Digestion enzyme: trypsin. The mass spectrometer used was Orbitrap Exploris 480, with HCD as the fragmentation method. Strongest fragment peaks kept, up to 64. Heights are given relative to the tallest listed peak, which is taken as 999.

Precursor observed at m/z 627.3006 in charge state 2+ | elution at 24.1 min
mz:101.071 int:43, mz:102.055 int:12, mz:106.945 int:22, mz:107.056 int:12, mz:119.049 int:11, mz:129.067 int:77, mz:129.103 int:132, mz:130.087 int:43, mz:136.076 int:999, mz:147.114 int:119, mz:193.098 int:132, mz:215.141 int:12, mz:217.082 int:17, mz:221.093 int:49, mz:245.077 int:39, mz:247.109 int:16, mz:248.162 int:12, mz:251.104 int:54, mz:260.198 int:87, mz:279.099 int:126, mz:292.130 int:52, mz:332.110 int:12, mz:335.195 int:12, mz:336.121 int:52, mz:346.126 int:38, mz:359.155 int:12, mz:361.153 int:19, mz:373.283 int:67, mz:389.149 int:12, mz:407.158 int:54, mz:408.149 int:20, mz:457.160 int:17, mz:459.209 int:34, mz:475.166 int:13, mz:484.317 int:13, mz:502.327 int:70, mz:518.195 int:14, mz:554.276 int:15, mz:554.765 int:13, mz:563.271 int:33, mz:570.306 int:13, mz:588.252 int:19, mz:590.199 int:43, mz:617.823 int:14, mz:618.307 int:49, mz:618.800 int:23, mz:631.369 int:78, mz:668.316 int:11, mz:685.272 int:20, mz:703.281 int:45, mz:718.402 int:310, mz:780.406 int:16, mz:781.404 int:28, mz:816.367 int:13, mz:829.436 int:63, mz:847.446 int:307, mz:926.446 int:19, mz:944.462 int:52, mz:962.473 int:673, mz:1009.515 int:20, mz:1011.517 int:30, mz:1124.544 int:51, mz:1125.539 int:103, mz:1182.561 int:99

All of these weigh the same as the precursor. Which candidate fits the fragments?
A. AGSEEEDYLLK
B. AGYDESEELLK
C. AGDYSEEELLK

Choice B (AGYDESEELLK). Compare the matched b and y ions: 8 for A, 14 for B and 11 for C.

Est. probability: 99%
Identified fragments: y1 +K = 147.11, y2 +L = 260.20, y3 +L = 373.28, y4 +E = 502.33, y5 +E = 631.37, y6 +S = 718.40, y7 +E = 847.45, y8 +D = 962.47, y9 +Y = 1125.54, y9(2+) = 563.27, y10 +G = 1182.56, b2 +AG = 129.07, b3 +Y = 292.13, b4 +D = 407.16, y1-H2O = 129.10, y1-NH3 = 130.09, y4-H2O = 484.32, y7-H2O = 829.44, y8-H2O = 944.46, b4-H2O = 389.15, b5-H2O = 518.20, a2 = 101.07, int(GY-CO) = 193.10, int(ES) = 217.08, int(GY) = 221.09, int(DE) = 245.08, int(YD-CO) = 251.10, int(YD) = 279.10, int(DES) = 332.11, int(GYD) = 336.12, int(ESE) = 346.13, int(SEEL) = 459.21, int(ESEE) = 475.17, imm. E = 102.06, imm. Y = 136.08